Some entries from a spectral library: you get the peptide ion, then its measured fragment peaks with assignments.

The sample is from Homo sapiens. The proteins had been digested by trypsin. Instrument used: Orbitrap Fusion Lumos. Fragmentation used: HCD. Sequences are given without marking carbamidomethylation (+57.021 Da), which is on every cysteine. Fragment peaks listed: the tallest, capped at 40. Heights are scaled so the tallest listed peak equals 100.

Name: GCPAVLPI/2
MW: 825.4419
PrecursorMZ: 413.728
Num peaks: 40
89.060 4
100.112 44
101.071 14
129.102 4
133.043 5 C(cam) immonium
141.102 6
143.117 4
155.081 4
169.097 41
169.133 3
171.076 4
171.113 4
175.119 4
183.112 4
183.149 9
184.006 4
186.123 3
190.064 11 a2
197.128 6
201.033 18
201.123 4
211.144 6 y2-H2O
213.160 3
218.059 17 b2
226.118 7
229.154 100 y2
240.170 6
254.150 4
268.165 83 internal-PAV
282.181 4
325.187 6
339.203 6
342.239 6 y3
343.143 3
353.255 14
381.250 19 internal-PAVL
386.149 9 b4
457.221 5 a5
485.217 11 b5
728.430 7
Certainty: 0.95

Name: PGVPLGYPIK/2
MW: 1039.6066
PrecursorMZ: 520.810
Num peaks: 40
110.071 8
120.081 26
129.102 11 y1-H2O
136.076 15 Y immonium
147.113 10 y1
155.082 56 b2
174.128 21
175.119 9
183.149 6
199.181 6
226.119 10
226.155 9 a3
244.129 22
249.124 9
254.150 40 b3
261.124 21
277.118 13
299.062 15
301.059 6
303.170 76
331.165 92
355.162 8
356.145 6
357.250 14 y3
373.172 12
394.240 15 y7++
404.145 11
408.192 23
416.037 6
417.035 6
446.192 15
456.318 7
475.219 7
502.230 10
503.215 21
508.287 7
577.335 7 y5
787.470 100 y7
886.537 6 y8
943.559 14 y9
Certainty: 0.99

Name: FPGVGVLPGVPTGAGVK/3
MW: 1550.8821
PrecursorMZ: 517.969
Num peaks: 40
136.075 4
147.113 5 y1
155.081 13 internal-PG
171.112 4
172.108 3
226.155 10
229.154 12 y2-NH3
254.150 10 internal-PGV
281.051 4
299.061 20
303.203 3 y3
311.171 6 internal-PGVG
315.184 43 y7++
384.187 6 internal-PTGAG
401.218 5 b4
410.240 10 internal-PGVGV
415.036 8
431.261 14 y5
433.740 9
441.756 6 y10++
455.261 9
458.239 3 b5
483.256 9 internal-PTGAGV
495.328 4
523.324 11 internal-PGVGVL
529.313 6 a6
532.309 22 y6
542.292 4
557.308 15 b6
571.323 4
611.352 8 y7-H2O
629.361 100 y7
642.397 7 a7
670.392 25 b7
778.405 3
785.451 6 y9
806.400 6
824.466 38 b9
882.503 7 y10
923.533 6 b10
Certainty: 0.99